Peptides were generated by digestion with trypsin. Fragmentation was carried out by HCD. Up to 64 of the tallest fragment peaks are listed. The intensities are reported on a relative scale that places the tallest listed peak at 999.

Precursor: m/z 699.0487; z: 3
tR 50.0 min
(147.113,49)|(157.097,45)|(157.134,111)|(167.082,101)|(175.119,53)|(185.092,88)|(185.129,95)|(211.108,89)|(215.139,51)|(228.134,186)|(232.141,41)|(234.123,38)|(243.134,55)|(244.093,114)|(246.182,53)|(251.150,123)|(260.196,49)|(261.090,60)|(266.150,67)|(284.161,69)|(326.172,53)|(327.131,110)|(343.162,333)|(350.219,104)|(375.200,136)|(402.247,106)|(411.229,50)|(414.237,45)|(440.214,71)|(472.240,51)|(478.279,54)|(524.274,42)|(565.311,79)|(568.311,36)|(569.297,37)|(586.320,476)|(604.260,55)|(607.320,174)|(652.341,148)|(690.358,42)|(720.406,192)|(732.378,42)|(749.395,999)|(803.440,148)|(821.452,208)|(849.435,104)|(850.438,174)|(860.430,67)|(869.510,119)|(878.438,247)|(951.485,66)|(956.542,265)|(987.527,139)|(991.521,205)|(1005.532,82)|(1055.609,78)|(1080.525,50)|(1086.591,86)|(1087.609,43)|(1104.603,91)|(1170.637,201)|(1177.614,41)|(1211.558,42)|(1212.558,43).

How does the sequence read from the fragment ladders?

The precursor appears at m/z 699.0487 with charge 3+; its neutral mass is 2094.124 Da.

y series, reading in from the C-terminus, initial value water plus a proton (19.018):
y1 175.119: +156.101 = R
y2 232.141: +57.022 = G
y4 402.247: +170.106 = perhaps A + V, or G + L/I (order unknown)
y5 565.311: +163.064 = Y
y6 652.341: +87.030 = S
y7 749.395: +97.054 = P
y8 878.438: +129.043 = E
y9 991.521: +113.083 = L/I
y ion 1177.614: +186.093 = perhaps W, or S + V (order unknown)
The whole peptide (MH+) lies 917.52 above the last y ion, matching unidentified residues

b series (read from the N-terminus; start 1.007, a proton):
b2 251.150: +250.143 = perhaps H + L/I (order unknown)
b3 350.219: +99.069 = V
b4 478.279: +128.060 = Q
b5 607.320: +129.041 = E
b6 720.406: +113.086 = L/I
b7 821.452: +101.046 = T
b9 1005.532: +184.080 = perhaps P + S (order unknown)
b10 1104.603: +99.071 = V

b 821.452 plus y 1177.614 differs from the neutral mass plus two protons by 97.07 = P
b 1005.532 plus y 1177.614 differs from the neutral mass plus two protons by 87.01 = S

Result: (250.143 Da)VQELTPSVLEPSY(170.106 Da)GR, incomplete where a mass is shown. Any L could be I.

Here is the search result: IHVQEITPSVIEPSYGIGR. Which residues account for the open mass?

The gap of 250.143 is IH, calculated 250.143.
The gap of 170.106 is GI, calculated 170.106.
Calculated mass 2094.111 Da; observed 2094.124 Da.

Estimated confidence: very strong, 99%
Peak assignments: y7 (749.395), y8 (878.438), b7 (821.452), y9 (991.521), b6 (720.406), b5 (607.320), b7-H2O (803.440), y6 (652.341), b9-H2O (987.527), y7++ (375.200), b2 (251.150), y4 (402.247), b3 (350.219), PS-H2O internal (167.082), b10 (1104.603), PS internal (185.092), b10-H2O (1086.591), b9 (1005.532), y5 (565.311), PSV internal (284.161), PSV-H2O internal (266.150), y8-H2O (860.430), EI internal (243.134), b4 (478.279), y1 (175.119), IT internal (215.139), QEIT internal (472.240), b7++ (411.229), PS-CO internal (157.097), y2 (232.141), y11 (1177.614)
Apparently also in the isolation window: VQDVSGLLPNDLK [z=2] - y1 (147.113), b2 (228.134), y2 (260.196), b3 (343.162), y5 (586.320), y8 (869.510), y9 (956.542), y10 (1055.609), y11 (1170.637)